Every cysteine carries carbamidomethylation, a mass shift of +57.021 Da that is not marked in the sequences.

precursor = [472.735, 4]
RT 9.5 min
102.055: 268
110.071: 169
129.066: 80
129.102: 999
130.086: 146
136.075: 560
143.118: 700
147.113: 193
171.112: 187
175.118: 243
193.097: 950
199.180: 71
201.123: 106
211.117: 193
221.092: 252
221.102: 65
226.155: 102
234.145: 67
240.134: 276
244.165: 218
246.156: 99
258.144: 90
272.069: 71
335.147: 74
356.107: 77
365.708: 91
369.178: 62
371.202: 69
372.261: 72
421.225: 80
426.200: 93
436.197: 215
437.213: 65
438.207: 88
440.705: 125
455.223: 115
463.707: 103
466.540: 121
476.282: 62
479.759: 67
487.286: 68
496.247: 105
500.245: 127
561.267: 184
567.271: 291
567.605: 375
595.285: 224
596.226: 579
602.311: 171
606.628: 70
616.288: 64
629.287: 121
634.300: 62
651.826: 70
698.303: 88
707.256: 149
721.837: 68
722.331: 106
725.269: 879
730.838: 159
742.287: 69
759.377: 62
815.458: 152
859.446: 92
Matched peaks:
147.113 y1
244.165 y2
372.261 y3
487.286 y4
602.311 y5
365.708 y6²⁺
859.446 y7
479.759 y8²⁺
730.838 y12²⁺
171.112 b2
129.102 y1-H2O
130.086 y1-NH3
226.155 y2-H2O
421.225 y7-H2O²⁺
721.837 y12-H2O²⁺
722.331 y12-NH3²⁺
143.118 a2
102.055 Imm-E
Likeliest peptide: AVEKEDEEVEKDDKPK (prob. 99%)
Mods: none; Calculated monoisotopic mass: 1886.9109 Da; Intensity explained: 32%; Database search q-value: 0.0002; Protein: Pollen-specific leucine-rich repeat extensin-like protein 3 (LOC116296508, A0A6P8I5X6); Protein positions: 272-287; Precursor neutral mass: 1886.911 Da; Order not fixed by the main ion series: A1-V2, E3-K4, E5-E8

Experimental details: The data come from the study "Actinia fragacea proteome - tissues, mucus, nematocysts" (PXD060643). Species: Actinia fragacea. The sample: material: nematocysts; extract: SDT buffer protein extract, trypsin digest. The proteins underwent trypsin digestion. Acquisition instrument: Q Exactive HF.